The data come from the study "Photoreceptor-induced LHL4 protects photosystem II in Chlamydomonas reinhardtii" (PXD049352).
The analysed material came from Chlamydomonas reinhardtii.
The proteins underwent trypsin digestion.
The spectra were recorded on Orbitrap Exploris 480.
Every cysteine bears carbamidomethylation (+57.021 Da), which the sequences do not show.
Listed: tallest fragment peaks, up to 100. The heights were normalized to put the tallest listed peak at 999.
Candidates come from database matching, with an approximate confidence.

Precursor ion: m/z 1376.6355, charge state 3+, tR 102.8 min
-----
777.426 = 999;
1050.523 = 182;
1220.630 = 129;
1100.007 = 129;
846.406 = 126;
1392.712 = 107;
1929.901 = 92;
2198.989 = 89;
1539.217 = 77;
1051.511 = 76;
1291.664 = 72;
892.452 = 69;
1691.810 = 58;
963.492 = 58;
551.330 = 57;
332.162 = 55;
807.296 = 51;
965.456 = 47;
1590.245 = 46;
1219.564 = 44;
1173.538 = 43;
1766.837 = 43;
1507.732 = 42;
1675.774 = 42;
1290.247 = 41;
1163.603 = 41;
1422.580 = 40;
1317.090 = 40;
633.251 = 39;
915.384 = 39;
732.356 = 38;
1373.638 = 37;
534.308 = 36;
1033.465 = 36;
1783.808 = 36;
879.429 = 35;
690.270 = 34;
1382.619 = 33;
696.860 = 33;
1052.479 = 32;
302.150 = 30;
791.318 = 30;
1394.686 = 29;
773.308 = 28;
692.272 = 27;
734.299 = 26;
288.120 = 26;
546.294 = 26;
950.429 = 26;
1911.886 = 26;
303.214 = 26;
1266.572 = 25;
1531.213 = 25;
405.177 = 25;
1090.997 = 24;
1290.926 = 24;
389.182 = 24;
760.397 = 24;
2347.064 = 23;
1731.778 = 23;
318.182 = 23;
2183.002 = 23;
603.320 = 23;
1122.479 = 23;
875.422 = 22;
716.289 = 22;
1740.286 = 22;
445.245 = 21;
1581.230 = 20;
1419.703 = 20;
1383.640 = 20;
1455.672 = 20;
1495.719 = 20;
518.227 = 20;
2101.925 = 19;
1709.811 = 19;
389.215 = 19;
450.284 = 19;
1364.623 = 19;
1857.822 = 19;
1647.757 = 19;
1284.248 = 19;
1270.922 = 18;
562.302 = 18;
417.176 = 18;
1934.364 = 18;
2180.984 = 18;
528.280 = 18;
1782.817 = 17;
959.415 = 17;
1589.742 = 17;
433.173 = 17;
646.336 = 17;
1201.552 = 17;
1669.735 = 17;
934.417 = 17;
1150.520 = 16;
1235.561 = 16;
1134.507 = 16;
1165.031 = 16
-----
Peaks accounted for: 303.214 = y(2) +KR, 450.284 = y(3) +F, 551.330 = y(4) +T, 777.426 = y(6) +PE, 389.215 = y(6)++, 892.452 = y(7) +D, 963.492 = y(8) +A, 1050.523 = y(9) +S, 1163.603 = y(10) +L, 1220.630 = y(11) +G, 1291.664 = y(12) +A, 646.336 = y(12)++, 1392.712 = y(13) +T, 696.860 = y(13)++, 1507.732 = y(14) +D, 1709.811 = y(15) +W(+15.99), 1766.837 = y(16) +G, 965.456 = y(17)++ +Y, 2101.925 = y(19) +GD, 1100.007 = y(20)++ +P, 1173.538 = y(21)++ +F, 1266.572 = y(23)++ +GE, 1317.090 = y(24)++ +T, 1373.638 = y(25)++ +L, 1539.217 = y(28)++ +PAY, 1589.742 = y(29)++ +T, 1675.774 = y(31)++ +GD, 1740.286 = y(32)++ +E, 1783.808 = y(33)++ +S, 1934.364 = y(36)++ +GPF, 318.182 = b(3) +FLG, 562.302 = b(5) +PF, 950.429 = b(9), 1219.564 = b(12) +TPA, 1382.619 = b(13) +Y, 1495.719 = b(14) +L, 1782.817 = b(17) +TGE, 1929.901 = b(18) +F, 2198.989 = b(21) +PGD, 534.308 = y(4)-NH3, 760.397 = y(6)-NH3, 875.422 = y(7)-NH3, 1691.810 = y(15)-H2O, 846.406 = y(15)-H2O++, 1090.997 = y(20)-H2O++, 1165.031 = y(21)-NH3++, 1581.230 = y(29)-NH3++, 1731.778 = y(32)-NH3++, 1033.465 = b(10)-H2O, 1201.552 = b(12)-H2O, 1364.623 = b(13)-H2O, 1911.886 = b(18)-H2O, 2180.984 = b(21)-H2O, 288.120 = internal TGE, 302.150 = internal GPF, 332.162 = internal PFS, 389.182 = internal GPFS, 417.176 = internal FPGD, 433.173 = internal PGDY, 445.245 = internal PAYL, 518.227 = internal PFSEG, 546.294 = internal PAYLT, 633.251 = internal PFSEGD, 692.272 = internal PGDYGW(+15.99), 1590.245 = y(29)++ iso1
Best match: FLGPFSEGDTPAYLTGEFPGDYGW(+15.99)DTAGLSADPETFKR - 0.90
Modifications: oxidation on W24 | Chemical formula: C189H263N43O62 | Cleavages seen: 29 of 37 | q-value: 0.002 | Measured neutral mass: 4126.885 Da | Order not shown by the fragments: F1-L2, P4-F5, G8-D9, P11-A12, G16-E17, G20-D21, P33-E34, K37-R38